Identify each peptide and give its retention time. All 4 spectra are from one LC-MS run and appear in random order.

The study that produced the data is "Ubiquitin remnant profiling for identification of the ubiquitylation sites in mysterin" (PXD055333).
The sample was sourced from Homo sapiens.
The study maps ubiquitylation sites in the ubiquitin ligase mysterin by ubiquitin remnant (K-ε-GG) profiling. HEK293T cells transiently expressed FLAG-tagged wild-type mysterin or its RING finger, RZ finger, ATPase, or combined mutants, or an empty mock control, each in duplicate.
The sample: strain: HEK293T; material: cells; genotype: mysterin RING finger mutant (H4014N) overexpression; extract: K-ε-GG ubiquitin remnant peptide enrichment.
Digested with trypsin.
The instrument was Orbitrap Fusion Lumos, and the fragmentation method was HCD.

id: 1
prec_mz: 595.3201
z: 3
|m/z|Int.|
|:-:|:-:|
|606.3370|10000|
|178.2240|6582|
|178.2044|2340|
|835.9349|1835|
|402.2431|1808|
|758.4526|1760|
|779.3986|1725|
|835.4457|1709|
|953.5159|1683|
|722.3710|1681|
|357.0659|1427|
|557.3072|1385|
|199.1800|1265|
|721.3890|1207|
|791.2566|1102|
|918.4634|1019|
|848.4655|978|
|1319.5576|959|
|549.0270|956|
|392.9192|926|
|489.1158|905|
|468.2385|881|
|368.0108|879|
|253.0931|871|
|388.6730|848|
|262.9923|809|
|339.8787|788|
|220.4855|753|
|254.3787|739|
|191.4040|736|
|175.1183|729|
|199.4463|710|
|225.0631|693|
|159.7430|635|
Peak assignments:
y1+ +R 175.1183
y3+ +NL 402.2431
y5+ +GF 606.3370
y6+ +K[GG] 848.4655
y12++ 779.3986
y13++ +I 835.9349
b6+ 721.3890
b7+ +N 835.4457
b8-H2O+ 918.4634
a2+ 199.1800
internal DH 253.0931
Candidate: LIDHLENTK[GG]GFNLR
Chance of being right: 0.99
Lower-ranked matches: none close
tR = 59.5 min

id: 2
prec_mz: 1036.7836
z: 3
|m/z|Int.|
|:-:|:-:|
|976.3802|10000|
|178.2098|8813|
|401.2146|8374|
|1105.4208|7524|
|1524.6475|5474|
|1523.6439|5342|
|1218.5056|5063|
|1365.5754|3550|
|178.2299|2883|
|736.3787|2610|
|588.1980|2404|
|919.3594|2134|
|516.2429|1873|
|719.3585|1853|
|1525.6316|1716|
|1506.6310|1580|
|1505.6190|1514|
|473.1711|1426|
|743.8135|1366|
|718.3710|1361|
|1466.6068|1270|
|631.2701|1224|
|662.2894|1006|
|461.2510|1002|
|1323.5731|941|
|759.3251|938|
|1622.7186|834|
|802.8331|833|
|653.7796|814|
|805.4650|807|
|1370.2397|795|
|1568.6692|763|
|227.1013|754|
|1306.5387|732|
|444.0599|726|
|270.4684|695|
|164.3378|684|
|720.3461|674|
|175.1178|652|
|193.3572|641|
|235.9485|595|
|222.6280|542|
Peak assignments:
y1+ +R 175.1178
y3+ +PE 401.2146
y4+ +D 516.2429
y5+ +D 631.2701
y6+ +Q 759.3251
y7+ +C[Carbamidomethyl] 919.3594
y8+ +G 976.3802
y9+ +E 1105.4208
y10+ +L 1218.5056
y11+ +F 1365.5754
y12+ +T 1466.6068
y13+ +G 1523.6439
y14+ +V 1622.7186
b5+ 736.3787
b10+ 1323.5731
b10++ 662.2894
b11++ +Y 743.8135
y13-H2O+ 1505.6190
y13-NH3+ 1506.6310
b5-H2O+ 718.3710
b5-NH3+ 719.3585
b10-NH3+ 1306.5387
b10-NH3++ 653.7796
b12-NH3+ 1568.6692
internal PE 227.1013
internal K[GG]FA 461.2510
internal PEMD 473.1711
internal PEMDD 588.1980
y13+ isotope 1524.6475
Candidate: QFK[GG]FAPEMDDYVGTFLEGC[Carbamidomethyl]QDDPER
Chance of being right: 0.99
Lower-ranked matches: none close
tR = 93.4 min

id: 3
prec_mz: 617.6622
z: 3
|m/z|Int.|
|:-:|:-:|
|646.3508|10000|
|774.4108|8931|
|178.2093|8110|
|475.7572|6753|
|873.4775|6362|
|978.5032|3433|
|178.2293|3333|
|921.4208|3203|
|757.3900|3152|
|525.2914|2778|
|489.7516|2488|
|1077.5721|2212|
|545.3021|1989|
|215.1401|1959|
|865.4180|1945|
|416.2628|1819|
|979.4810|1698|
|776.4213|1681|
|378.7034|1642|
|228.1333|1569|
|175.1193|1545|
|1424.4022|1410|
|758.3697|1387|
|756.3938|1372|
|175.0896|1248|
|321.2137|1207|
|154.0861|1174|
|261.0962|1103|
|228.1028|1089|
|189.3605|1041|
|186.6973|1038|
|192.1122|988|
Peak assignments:
y1+ +R 175.1193
y3+ +QI 416.2628
y4+ +E 545.3021
y5+ +T 646.3508
y6+ +Q 774.4108
y7+ +V 873.4775
y12++ 776.4213
b7+ 865.4180
b8+ +I 978.5032
b8++ 489.7516
b9+ +V 1077.5721
y6-H2O+ 756.3938
y6-NH3+ 757.3900
y6-H2O++ 378.7034
a2+ 215.1401
internal VQ 228.1333
Candidate: LEGHK[GG]EGIVQTEQIR
Chance of being right: 0.99
Lower-ranked matches: none close
tR = 44.8 min

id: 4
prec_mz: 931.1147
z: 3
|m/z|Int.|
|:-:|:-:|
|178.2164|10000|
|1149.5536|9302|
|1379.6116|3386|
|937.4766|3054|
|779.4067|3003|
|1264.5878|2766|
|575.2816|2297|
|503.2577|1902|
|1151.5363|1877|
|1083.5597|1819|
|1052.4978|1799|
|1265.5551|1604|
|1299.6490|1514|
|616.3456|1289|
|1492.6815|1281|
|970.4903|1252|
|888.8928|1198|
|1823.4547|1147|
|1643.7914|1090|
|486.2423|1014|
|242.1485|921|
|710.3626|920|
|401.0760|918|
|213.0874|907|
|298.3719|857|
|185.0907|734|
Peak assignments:
y4+ 503.2577
y5+ +L 616.3456
y6+ +Y 779.4067
y8+ +SA 937.4766
y9+ +D 1052.4978
y10+ +P 1149.5536
y10++ 575.2816
y11+ +D 1264.5878
y12+ +D 1379.6116
y13+ +L 1492.6815
b2+ +LQ 242.1485
b7+ 970.4903
b8+ +L 1083.5597
b10+ +SE 1299.6490
internal DP-CO 185.0907
internal DP 213.0874
Candidate: LQEK[GG]ELDLSELDDPDSAYLQEAR
Chance of being right: 0.99
Lower-ranked matches: none close
tR = 80.2 min